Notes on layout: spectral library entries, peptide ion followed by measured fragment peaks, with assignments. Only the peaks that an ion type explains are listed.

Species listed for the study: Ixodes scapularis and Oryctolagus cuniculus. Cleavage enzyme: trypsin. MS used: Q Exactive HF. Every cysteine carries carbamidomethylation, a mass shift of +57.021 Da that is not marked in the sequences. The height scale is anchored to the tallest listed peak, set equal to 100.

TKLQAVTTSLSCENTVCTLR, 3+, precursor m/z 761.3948
175.120	44	y1
288.206	17	y2
313.189	23	internal LQA
389.254	25	y3
400.221	12	internal QAVT
454.271	15	b4-NH3
549.286	100	y4
641.404	28	b6
648.355	63	y5
749.404	43	y6
846.424	22	y7-NH3
863.448	71	y7
912.526	18	b9-H2O
930.533	25	b9
974.474	16	y8-H2O
975.472	25	y8-NH3
992.496	40	y8
1135.501	13	y9-NH3
1152.524	25	y9
1221.546	12	y10-H2O
1222.524	14	y10-NH3
How sure: almost certain

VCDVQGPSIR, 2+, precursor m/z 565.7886
84.046	3	immonium Q-NH3
86.098	4	immonium L/I
101.072	2	immonium Q
133.044	9	immonium C(cam)
175.120	22	y1
187.109	5	internal DV-CO
215.103	3	internal DV
228.135	4	internal VQ
232.113	20	a2
248.071	3	internal CD-CO
260.108	60	b2
276.067	53	internal CD
288.205	5	y2
343.164	2	internal DVQ
347.141	9	a3
357.125	2	b3-H2O
375.135	98	b3
375.233	3	y3
446.210	11	a4
472.291	25	y4
474.206	8	b4
503.194	6	internal CDVQ
512.290	4	y5-NH3
516.253	3	y9++
529.313	100	y5
639.359	5	y6-H2O
640.347	15	y6-NH3
657.372	59	y6
756.441	24	y7
854.441	3	y8-NH3
871.469	44	y8
1031.503	4	y9
How sure: almost certain

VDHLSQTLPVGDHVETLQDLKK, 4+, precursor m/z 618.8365
197.130	8	internal PV
229.119	7	internal VE
242.188	7	internal LK
253.094	10	internal DH
275.210	11	y2
310.117	7	internal GDH
352.163	15	b3
357.179	12	internal LQD
366.178	7	internal DHL
369.180	16	internal PVGD
382.192	15	b7-H2O++
388.294	14	y3
409.187	7	internal VGDH
465.249	16	b4
506.243	24	internal PVGDH
526.958	15	y14+++
552.282	9	b5
605.310	14	internal PVGDHV
662.332	9	b6-H2O
680.341	16	b6
691.872	17	y12++
741.407	12	y13++
763.379	56	b7-H2O
780.927	15	y14-H2O++
781.392	52	b7
789.933	100	y14++
876.465	7	b8-H2O
894.476	7	b8
974.563	22	y8
1073.618	11	y9
1210.678	11	y10
How sure: almost certain

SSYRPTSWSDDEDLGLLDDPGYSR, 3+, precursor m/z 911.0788
245.078	4	internal DE
262.153	4	y2
274.120	2	internal SW
286.142	3	internal PTS
360.108	3	internal DDE
482.235	2	y4
494.241	7	b4
562.274	3	y5-NH3
579.293	100	y5
692.340	4	b6
694.319	12	y6
763.807	3	b13++
779.372	5	b7
809.348	22	y7
820.341	2	b14++
839.855	3	b15-H2O++
848.867	6	b15++
905.415	2	b16++
922.433	23	y8
965.453	7	b8
1035.524	6	y9
1052.490	4	b9
1092.540	19	y10
1167.511	4	b10
1205.619	2	y11
1282.544	2	b11
1320.641	2	y12
1526.608	5	b13
1696.729	3	b15
How sure: almost certain